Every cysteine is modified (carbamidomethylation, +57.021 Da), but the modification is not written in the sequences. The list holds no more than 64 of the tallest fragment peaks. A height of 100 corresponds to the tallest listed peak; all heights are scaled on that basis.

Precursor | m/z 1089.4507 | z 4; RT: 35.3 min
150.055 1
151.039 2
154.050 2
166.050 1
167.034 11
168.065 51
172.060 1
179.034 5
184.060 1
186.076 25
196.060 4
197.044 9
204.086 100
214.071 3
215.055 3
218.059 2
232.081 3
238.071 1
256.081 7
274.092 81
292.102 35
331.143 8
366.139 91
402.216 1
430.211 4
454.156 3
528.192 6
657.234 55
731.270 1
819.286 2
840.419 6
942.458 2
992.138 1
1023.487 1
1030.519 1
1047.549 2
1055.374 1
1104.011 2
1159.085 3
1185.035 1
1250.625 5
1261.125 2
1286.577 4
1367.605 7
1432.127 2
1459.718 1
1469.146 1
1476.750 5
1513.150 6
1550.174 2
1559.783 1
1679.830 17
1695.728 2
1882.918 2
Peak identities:
ion	m/z
oxonium HexNAc-2H2O	168.065
oxonium HexNAc-H2O	186.076
oxonium HexNAc	204.086
b2	218.059
oxonium NeuAc-H2O	274.092
oxonium NeuAc	292.102
b3	331.143
oxonium HexHexNAc	366.139
a4	402.216
b4	430.211
oxonium Hex2HexNAc	528.192
oxonium HexHexNAcNeuAc	657.234
Y1^2+	840.419
y9-NH3	1030.519
y9	1047.549
Y4^2+	1104.011
Y5^2+	1185.035
Y0	1476.750
Y1	1679.830
Y2	1882.918
Peptide call: CGLVPVLAENYNK carrying about 2878 Da of N-glycan of unsettled composition (probable)
Neutral mass: 4353.774 Da

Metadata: Sample conditions: material: plasma. The proteins had been digested by trypsin. Fragmented using HCD.